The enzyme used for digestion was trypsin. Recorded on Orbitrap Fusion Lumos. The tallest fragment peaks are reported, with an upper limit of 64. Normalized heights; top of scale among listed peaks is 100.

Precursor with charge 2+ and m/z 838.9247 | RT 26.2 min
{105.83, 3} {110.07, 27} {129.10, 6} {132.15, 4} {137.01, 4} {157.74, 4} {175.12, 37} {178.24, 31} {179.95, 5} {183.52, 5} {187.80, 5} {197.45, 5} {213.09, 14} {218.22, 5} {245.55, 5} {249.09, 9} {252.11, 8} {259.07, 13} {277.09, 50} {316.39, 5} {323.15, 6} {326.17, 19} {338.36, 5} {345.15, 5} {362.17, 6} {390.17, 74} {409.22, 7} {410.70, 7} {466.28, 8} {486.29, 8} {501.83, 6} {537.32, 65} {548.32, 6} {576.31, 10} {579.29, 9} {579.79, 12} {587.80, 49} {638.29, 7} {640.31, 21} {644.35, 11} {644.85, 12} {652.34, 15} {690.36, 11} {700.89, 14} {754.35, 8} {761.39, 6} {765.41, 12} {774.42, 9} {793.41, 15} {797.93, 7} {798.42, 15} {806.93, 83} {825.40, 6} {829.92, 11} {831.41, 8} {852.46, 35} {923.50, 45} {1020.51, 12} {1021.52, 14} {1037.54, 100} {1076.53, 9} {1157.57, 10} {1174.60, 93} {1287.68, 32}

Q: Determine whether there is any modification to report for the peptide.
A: Yes, the peptide has oxidation on M1.

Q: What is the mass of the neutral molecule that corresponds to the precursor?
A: The expression (m/z − 1.00728) × 2 evaluates to 1675.835 Da.

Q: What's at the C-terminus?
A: R (arginine).

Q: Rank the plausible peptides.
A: M[Oxidation]ELLHNASIDAYKR (prob. 99%)

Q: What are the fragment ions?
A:
- y9, 1037.54
- y10, 1174.60
- precursor-64(2+), 806.93
- b3, 390.17
- y4, 537.32
- b2, 277.09
- y10(2+), 587.80
- y8, 923.50
- y1, 175.12
- y7, 852.46
- y11, 1287.68
- immonium H, 110.07
- b5, 640.31
- b3-64, 326.17
- y5, 652.34
- y9-17 isotope, 1021.52
- y12(2+), 700.89
- b2-64, 213.09
- b2-18, 259.07
- y10-17(2+) isotope, 579.79
- y9-17, 1020.51
- y11(2+) isotope, 644.85
- y11(2+), 644.35
- precursor-18(2+), 829.92
- b6-64, 690.36
- y10-17, 1157.57
- b5-64, 576.31
- a2, 249.09
- b10-64, 1076.53
- y10-17(2+), 579.29
- y3, 466.28
- internal-HN, 252.11
- b6, 754.35
- b7-64, 761.39
- b7, 825.40
- a3, 362.17
- internal-HNA, 323.15

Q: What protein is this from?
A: SIMPL domain-containing protein (CTM46_00955, A0A246EWB2), residues 177 to 190 (not unique: other genes encoding it, 12).

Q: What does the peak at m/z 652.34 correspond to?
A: m/z 652.34 is identified as y5, representing the last 5 residues (DAYKR), charge 1+.

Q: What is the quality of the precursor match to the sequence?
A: Theory gives m/z 838.9249; the error is then -0.2 ppm.

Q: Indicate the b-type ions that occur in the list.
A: b2, b3, b5, b6 and b7.